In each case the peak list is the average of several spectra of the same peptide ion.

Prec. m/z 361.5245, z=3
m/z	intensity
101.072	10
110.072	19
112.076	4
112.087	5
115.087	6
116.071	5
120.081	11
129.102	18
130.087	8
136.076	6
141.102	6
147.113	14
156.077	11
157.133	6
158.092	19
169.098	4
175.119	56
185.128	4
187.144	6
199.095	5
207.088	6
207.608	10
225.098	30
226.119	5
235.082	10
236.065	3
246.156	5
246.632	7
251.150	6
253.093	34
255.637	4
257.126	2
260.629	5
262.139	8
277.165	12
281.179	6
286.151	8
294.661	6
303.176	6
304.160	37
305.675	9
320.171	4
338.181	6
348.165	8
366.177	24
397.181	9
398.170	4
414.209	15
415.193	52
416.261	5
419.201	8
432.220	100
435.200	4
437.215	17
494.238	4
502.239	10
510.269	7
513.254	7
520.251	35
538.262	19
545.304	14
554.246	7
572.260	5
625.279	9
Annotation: y3 = 432.220, y1 = 175.119, y3-17 = 415.193, y2 = 304.160, b5-18 = 520.251, b2 = 253.093, a2 = 225.098, b3 = 366.177, imm. H = 110.072, y1-17 = 158.092, b5 = 538.262, b4 = 437.215, y3-18 = 414.209, y4 = 545.304, y3-18^2 = 207.608, b2-18 = 235.082, imm. Q = 101.072, b3-18 = 348.165, b4-18 = 419.201, y2-18 = 286.151, a5 = 510.269, internal-IA-28 = 157.133, a3 = 338.181, internal-HI = 251.150, b5-18^2 = 260.629, imm. R-17 = 112.087, internal-IA = 185.128, b2-17 = 236.065
Leading candidate: N(+0.98)HIATLQER (almost certain)
Modifications: deamidation on N1
Molecular formula: C45H75N15O16
Calculated mass: 1081.5516 Da
Matched intensity: 69%
Bonds covered: 7 of 8
Source protein: Xaa-Pro dipeptidase (pepQ, P21165)
Taxon: Escherichia coli

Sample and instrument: The sample is from Escherichia coli. The fragments were produced by HCD.